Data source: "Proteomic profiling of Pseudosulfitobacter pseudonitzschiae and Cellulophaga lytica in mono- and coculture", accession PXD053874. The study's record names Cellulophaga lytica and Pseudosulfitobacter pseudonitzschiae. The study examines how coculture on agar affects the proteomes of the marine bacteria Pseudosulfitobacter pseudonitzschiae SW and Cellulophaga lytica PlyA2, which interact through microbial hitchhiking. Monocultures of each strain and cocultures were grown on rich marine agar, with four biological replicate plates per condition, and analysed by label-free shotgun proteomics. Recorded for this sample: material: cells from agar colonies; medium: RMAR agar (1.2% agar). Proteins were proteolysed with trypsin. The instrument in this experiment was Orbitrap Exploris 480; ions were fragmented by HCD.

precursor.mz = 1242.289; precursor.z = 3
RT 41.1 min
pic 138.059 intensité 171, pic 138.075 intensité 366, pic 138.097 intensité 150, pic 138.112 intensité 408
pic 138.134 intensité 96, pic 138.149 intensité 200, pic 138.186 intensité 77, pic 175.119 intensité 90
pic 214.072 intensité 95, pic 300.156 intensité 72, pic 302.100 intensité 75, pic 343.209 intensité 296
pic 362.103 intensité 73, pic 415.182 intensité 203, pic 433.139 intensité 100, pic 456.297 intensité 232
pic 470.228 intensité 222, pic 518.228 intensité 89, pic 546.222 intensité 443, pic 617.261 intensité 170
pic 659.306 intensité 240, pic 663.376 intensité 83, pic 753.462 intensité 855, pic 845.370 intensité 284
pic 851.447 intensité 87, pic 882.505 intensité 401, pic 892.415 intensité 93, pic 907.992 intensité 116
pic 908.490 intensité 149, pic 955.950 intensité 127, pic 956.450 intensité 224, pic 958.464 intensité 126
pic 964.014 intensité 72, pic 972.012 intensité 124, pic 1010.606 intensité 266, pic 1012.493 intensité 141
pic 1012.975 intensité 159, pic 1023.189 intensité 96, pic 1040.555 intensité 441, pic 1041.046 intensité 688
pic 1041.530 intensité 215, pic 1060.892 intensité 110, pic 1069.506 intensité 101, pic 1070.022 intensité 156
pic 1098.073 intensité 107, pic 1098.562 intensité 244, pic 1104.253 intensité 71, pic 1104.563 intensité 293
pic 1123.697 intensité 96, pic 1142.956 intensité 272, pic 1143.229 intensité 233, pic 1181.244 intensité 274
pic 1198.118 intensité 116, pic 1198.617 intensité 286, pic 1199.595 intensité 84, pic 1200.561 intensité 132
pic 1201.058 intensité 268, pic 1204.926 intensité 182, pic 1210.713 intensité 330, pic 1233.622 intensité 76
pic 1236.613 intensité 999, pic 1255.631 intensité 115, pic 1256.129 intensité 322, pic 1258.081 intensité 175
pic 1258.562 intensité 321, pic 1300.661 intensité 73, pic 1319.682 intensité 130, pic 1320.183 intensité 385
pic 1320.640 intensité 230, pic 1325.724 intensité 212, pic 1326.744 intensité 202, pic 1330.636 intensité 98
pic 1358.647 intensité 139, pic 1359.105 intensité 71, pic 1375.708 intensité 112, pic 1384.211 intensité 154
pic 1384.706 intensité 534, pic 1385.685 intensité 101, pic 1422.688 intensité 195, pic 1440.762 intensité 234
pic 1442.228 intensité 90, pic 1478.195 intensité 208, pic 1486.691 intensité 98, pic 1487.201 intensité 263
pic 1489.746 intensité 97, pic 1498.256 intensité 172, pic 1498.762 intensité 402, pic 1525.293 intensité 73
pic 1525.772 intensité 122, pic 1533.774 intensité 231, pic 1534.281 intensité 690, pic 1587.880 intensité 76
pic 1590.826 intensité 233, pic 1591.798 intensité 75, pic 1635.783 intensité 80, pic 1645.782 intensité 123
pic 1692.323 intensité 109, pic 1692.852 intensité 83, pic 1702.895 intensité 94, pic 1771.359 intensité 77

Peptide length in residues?
33 residues.

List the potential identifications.
IADDMLADIEKDTVDHQLNFDDSLKEPTVLPAR (0.99)

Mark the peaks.
- y1+, 175.119
- b3+, 300.156
- internal ADD, 302.100
- y3+, 343.209
- internal DDM, 362.103
- b4+, 415.182
- internal ADDM, 433.139
- y4+, 456.297
- a5+, 518.228
- b5+, 546.222
- b6+, 659.306
- y12++, 663.376
- y7+, 753.462
- b8+, 845.370
- y15++, 851.447
- y8+, 882.505
- y16++, 907.992
- y16++ isotope, 908.490
- b17++, 955.950
- b17++ isotope, 956.450
- b9+, 958.464
- y17++, 972.012
- y9+, 1010.606
- b18++, 1012.493
- y18++, 1040.555
- b19++, 1069.506
- y19++, 1098.073
- y10+, 1123.697
- y21++, 1198.118
- y21++ isotope, 1198.617
- b21++, 1200.561
- b21++ isotope, 1201.058
- y11+, 1210.713
- precursor-NH3+++, 1236.613
- y22++, 1255.631
- y22++ isotope, 1256.129
- b22++, 1258.081
- y23++, 1319.682
- y23++ isotope, 1320.183
- y12+, 1325.724
- b12+, 1330.636
- y24-NH3++, 1375.708
- y24++, 1384.211
- y13+, 1440.762
- b26-NH3++, 1478.195
- b26++, 1486.691
- b26++ isotope, 1487.201
- y26-NH3++, 1489.746
- y26++, 1498.256
- y26++ isotope, 1498.762
- y27++, 1533.774
- y27++ isotope, 1534.281
- b15+, 1645.782

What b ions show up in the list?
b3, b4, b5, b6, b8, b9, b12, b15, b17, b18, b19, b21, b22 and b26.